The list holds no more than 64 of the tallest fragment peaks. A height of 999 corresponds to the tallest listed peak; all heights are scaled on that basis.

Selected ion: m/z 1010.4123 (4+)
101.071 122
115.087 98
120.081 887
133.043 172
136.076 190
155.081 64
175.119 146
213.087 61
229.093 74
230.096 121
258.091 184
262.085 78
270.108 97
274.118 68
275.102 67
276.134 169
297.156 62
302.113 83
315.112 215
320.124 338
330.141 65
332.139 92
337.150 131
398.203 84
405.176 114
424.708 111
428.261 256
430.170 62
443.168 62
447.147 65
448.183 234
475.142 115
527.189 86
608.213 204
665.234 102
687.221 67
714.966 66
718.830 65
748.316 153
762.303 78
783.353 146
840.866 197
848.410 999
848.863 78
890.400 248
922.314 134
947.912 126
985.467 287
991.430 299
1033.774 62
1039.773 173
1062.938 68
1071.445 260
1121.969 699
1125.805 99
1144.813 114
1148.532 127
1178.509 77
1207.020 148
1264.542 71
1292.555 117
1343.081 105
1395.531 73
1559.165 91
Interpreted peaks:
y1 +R 175.119
y4 +PGV 428.261
y7 +PC[Carbamidomethyl]Y 848.410
y7++ 424.708
y8 +H 985.467
y9 +Y 1148.532
y11++ +C[Carbamidomethyl]K 718.830
y12++ +E 783.353
y13++ +D 840.866
y14++ +V 890.400
y15++ +D 947.912
y16++ +S 991.430
y17++ +C[Carbamidomethyl] 1071.445
y18++ +T 1121.969
y18+++ 748.316
y19++ +I 1178.509
y20++ +G 1207.020
y22++ +GN 1292.555
y23++ +T 1343.081
y27++ 1559.165
y27+++ 1039.773
b3 +DGF 320.124
b4 +Q 448.183
b5 +C[Carbamidomethyl] 608.213
b6 +G 665.234
b8 +PC[Carbamidomethyl] 922.314
y17-NH3++ 1062.938
b3-H2O 302.113
b4-H2O 430.170
internal GP 155.081
internal PD 213.087
internal GNG 229.093
internal PC[Carbamidomethyl]-CO 230.096
internal PC[Carbamidomethyl] 258.091
internal TC[Carbamidomethyl] 262.085
internal PDG 270.108
internal FQ 276.134
internal C[Carbamidomethyl]GP 315.112
internal TGNG 330.141
internal QC[Carbamidomethyl]GP 443.168
internal C[Carbamidomethyl]GPC[Carbamidomethyl] 475.142
internal PC[Carbamidomethyl]PDG 527.189
Imm-Q 101.071
Imm-F 120.081
Imm-C(cam) 133.043
Imm-Y 136.076
Possible identities:
  DGFQC[Carbamidomethyl]GPC[Carbamidomethyl]PDGYTGNGITC[Carbamidomethyl]SDVDEC[Carbamidomethyl]KYHPC[Carbamidomethyl]YPGVR [almost certain, 99%]
PTMs: carbamidomethylation on C5, carbamidomethylation on C8, carbamidomethylation on C19, carbamidomethylation on C25 and carbamidomethylation on C30
Elemental formula: C168H244N48O59S5
Theoretical neutral mass: 4037.6172 Da
Bond coverage: 22 of 34
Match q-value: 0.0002
Source protein: Thrombospondin-4 (Thbs4, Q9Z1T2)
Protein's organism: Mus musculus
Neutral mass: 4037.620 Da

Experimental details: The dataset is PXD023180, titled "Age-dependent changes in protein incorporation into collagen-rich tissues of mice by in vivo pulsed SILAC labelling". Source species: Mus musculus. The sample: treatment: pulsed SILAC heavy lysine diet. Enzyme used for proteolysis: trypsin. Fragmentation = HCD.